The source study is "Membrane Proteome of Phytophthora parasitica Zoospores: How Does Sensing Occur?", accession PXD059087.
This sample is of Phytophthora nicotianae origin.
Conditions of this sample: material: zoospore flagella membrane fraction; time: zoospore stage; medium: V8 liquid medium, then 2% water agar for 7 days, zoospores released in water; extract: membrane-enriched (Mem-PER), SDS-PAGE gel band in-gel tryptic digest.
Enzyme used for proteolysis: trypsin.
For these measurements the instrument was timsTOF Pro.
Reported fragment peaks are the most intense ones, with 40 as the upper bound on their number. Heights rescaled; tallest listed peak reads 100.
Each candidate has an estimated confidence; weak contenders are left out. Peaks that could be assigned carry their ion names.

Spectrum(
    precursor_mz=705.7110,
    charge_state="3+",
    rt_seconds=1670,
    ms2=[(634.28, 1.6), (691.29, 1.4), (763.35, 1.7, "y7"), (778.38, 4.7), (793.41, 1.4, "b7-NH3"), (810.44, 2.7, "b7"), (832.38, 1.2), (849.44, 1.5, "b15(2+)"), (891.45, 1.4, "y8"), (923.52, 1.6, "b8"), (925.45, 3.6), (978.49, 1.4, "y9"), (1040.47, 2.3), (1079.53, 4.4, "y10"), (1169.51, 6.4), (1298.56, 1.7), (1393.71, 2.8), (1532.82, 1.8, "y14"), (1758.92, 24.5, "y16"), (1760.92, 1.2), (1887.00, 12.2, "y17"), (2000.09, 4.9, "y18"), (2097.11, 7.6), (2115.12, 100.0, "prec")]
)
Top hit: DLKPENLLLTSKDDDASIK, probability 0.99
Modified residues: none
Elemental formula: C91H155N23O34
Precursor mass error: +0.2 ppm
Cleavages seen: 11 of 18
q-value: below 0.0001
Protein: CAMK/CAMK1 protein kinase (L914_04823, W2NUF9)
Position in protein: 169-187
Organism: Phytophthora nicotianae
Precursor neutral mass: 2114.111 Da
Probably co-isolated: IEEDFGSLDQMK (2+, m/z 706.33): 778.38 = y7 | 925.45 = y8 | 1040.47 = y9 | 1169.51 = y10 | 1298.56 = y11